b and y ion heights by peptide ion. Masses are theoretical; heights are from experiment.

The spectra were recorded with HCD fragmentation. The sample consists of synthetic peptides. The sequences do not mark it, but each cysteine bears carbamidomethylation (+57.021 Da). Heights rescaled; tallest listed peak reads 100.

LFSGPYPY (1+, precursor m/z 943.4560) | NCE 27
261.16 / 4 b2
279.13 / 100 y2
442.20 / 5 y3
502.27 / 4 b5
539.25 / 13 y4
596.27 / 11 y5
665.33 / 25 b6
683.30 / 13 y6
762.38 / 3 b7
830.37 / 3 y7

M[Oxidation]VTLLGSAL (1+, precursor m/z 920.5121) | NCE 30
132.10 / 12 y1
203.14 / 11 y2
247.11 / 85 b2
348.16 / 100 b3
460.28 / 12 y5
461.24 / 81 b4
574.33 / 39 b5

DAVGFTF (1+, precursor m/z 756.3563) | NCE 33
166.09 / 19 y1
187.07 / 54 b2
267.13 / 100 y2
286.14 / 61 b3
343.16 / 95 b4
490.23 / 9 b5
591.28 / 15 b6